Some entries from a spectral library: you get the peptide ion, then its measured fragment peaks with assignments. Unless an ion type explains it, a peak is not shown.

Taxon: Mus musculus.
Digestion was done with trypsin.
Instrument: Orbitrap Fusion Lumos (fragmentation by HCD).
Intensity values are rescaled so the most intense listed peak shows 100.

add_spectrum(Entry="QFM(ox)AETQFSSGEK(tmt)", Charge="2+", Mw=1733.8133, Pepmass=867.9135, peak_list=[
    (120.081,6,"imm. F"),
    (191.085,3,"int(M(ox)A-28)"),
    (201.087,3,"int(AE)"),
    (212.103,2,"int(TQ-18)"),
    (219.080,10,"int(M(ox)A)"),
    (230.114,4,"int(TQ)"),
    (230.170,28,"intact tag"),
    (248.139,14,"a2"),
    (258.124,16,"b2-18"),
    (259.108,6,"b2-17"),
    (276.135,11,"b2"),
    (284.124,6,"int(AET-18)"),
    (295.111,5,"int(FM(ox))"),
    (302.135,3,"int(AET)"),
    (348.123,8,"int(M(ox)AE)"),
    (359.172,10,"b3-64"),
    (366.149,3,"int(FM(ox)A)"),
    (376.276,38,"y1"),
    (377.182,2,"int(TQF)"),
    (405.160,11,"b3-18"),
    (406.143,100,"b3-17"),
    (423.170,10,"b3"),
    (476.197,5,"b4-18"),
    (477.181,14,"b4-17"),
    (494.207,2,"b4"),
    (505.319,10,"y2"),
    (559.252,2,"b5-64"),
    (562.340,35,"y3"),
    (605.240,5,"b5-18"),
    (606.223,3,"b5-17"),
    (623.250,2,"b5"),
    (631.362,3,"y4-18"),
    (649.372,44,"y4"),
    (660.299,2,"b6-64"),
    (706.288,3,"b6-18"),
    (707.271,3,"b6-17"),
    (718.394,5,"y5-18"),
    (736.405,89,"y5"),
    (858.909,2,"parent-18^2"),
    (865.463,7,"y6-18"),
    (883.473,74,"y6"),
    (993.520,8,"y7-18"),
    (994.505,20,"y7-17"),
    (1011.531,33,"y7"),
    (1094.569,8,"y8-18"),
    (1112.579,56,"y8"),
    (1223.611,8,"y9-18"),
    (1241.622,20,"y9"),
    (1294.647,4,"y10-18"),
    (1312.659,21,"y10"),
    (1395.696,14,"y11-64"),
    (1459.692,2,"y11")
])
Confidence in the match: confident, 99%

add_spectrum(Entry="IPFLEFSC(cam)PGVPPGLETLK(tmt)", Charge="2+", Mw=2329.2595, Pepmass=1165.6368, peak_list=[
    (120.081,8,"imm. F"),
    (133.043,2,"imm. C(cam)"),
    (155.081,4,"int(PG)"),
    (183.149,7,"a2"),
    (211.144,10,"b2"),
    (217.133,13,"int(PF-28)"),
    (230.170,15,"intact tag"),
    (233.165,3,"int(FL-28)"),
    (243.134,5,"int(LE)"),
    (245.128,25,"int(PF)"),
    (252.134,4,"int(PPG)"),
    (254.150,4,"int(PGV)"),
    (261.160,2,"int(FL)"),
    (277.118,2,"int(EF)"),
    (315.112,3,"int(C(cam)PG)"),
    (351.203,2,"int(PGVP)"),
    (358.212,28,"b3"),
    (365.218,3,"int(PPGL)"),
    (376.276,19,"y1"),
    (377.128,2,"int(FSC(cam)-18)"),
    (390.202,6,"int(FLE)"),
    (395.138,2,"int(FSC(cam))"),
    (397.208,3,"int(PGLE)"),
    (402.143,2,"int(SC(cam)PG)"),
    (443.302,6,"a4"),
    (471.296,5,"b4"),
    (487.255,23,"int(PFLE)"),
    (489.360,9,"y2"),
    (494.261,7,"int(PPGLE)"),
    (572.345,3,"a5"),
    (590.408,15,"y3"),
    (595.309,3,"int(PPGLET)"),
    (600.339,8,"b5"),
    (634.323,6,"int(PFLEF)"),
    (719.410,3,"a6"),
    (719.451,10,"y4"),
    (721.355,3,"int(PFLEFS)"),
    (747.407,4,"b6"),
    (816.427,2,"b7-18"),
    (832.534,4,"y5"),
    (889.555,18,"y6"),
    (968.601,3,"y7-18"),
    (986.608,23,"y7"),
    (1065.650,9,"y8-18"),
    (1083.661,100,"y8"),
    (1182.724,2,"y9"),
    (1239.754,2,"y10"),
    (1336.803,9,"y11"),
    (1337.806,14,"y11 isotope")
])
Confidence in the match: confident, 99%